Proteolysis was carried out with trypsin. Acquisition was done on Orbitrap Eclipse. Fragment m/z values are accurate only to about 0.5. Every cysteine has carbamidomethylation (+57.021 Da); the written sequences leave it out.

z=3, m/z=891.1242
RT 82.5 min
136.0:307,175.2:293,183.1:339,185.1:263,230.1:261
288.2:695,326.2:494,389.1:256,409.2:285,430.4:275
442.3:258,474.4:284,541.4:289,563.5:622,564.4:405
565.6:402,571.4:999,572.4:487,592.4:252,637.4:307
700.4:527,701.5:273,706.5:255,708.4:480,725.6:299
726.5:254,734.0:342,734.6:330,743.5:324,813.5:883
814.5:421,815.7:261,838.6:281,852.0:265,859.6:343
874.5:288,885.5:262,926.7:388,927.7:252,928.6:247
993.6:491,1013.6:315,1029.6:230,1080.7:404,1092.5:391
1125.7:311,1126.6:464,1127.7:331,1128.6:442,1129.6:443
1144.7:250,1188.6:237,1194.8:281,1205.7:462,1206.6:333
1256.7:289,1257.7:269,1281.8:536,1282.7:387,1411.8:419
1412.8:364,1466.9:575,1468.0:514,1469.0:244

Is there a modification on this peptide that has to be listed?
No, none.

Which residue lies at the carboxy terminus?
Arginine, symbol R.

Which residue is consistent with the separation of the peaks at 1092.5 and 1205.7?
The gap is 113.2, which matches leucine or isoleucine (L/I), residue mass 113.1.

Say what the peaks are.
y5 571.4
y7 813.5
y2 288.2
y13 1466.9
y6 700.4
y13 isotope 1468.0
y5 isotope 572.4
b13++ 708.4
b11 1205.7
y7 isotope 814.5
b10 1092.5
y8 926.7
y13++ 734.0
b11 isotope 1206.6
b7 743.5
y9 1013.6
Y immonium 136.0
y1 175.2
y11 1256.7
y16-H2O++ 874.5
y4 474.4
y6 isotope 701.5
y11 isotope 1257.7
precursor-H2O+++ 885.5
y8 isotope 927.7
b11-NH3 1188.6

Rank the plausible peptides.
#1 ENTKGNVYEGIPLDQSILEPADLR (high)